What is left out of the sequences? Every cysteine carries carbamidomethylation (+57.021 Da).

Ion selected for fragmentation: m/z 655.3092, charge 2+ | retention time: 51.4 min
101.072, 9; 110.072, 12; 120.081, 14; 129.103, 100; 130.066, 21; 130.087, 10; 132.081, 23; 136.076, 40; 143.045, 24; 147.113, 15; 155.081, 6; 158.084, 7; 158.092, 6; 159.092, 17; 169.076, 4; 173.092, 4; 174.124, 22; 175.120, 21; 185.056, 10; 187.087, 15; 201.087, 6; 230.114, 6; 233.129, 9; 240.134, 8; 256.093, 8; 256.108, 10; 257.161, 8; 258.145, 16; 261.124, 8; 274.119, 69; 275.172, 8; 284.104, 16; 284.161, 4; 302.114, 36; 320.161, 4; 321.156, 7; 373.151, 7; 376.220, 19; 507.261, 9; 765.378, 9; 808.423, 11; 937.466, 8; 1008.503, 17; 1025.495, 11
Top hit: DWAESTLMTQK (99%)
Modifications: none; Precursor error: +1.4 ppm; Explained intensity: 54%; Species: Equus caballus; Precursor neutral mass: 1308.604 Da
Fragment ions:
mz,ion
147.113,y1+
275.172,y2+
376.220,y3+
507.261,y4+
808.423,y7+
937.466,y8+
1008.503,y9+
302.114,b2+
373.151,b3+
129.103,y1-H2O+
130.087,y1-NH3+
257.161,y2-H2O+
258.145,y2-NH3+
284.104,b2-H2O+
274.119,a2+
101.072,imm Q
159.092,imm W

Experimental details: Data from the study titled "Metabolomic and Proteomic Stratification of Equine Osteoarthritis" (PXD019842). Origin (species): Equus caballus. Synovial fluid treated with hyaluronidase and filtered; native or ProteoMiner-depleted; trypsin (plus Lys-C for depleted) digestion; nanoLC Q Exactive, 60, 90 or 120 min gradients. Sample details: material: synovial fluid; extract: ProteoMiner depleted. enzyme=trypsin. Instrument for these spectra: Q Exactive.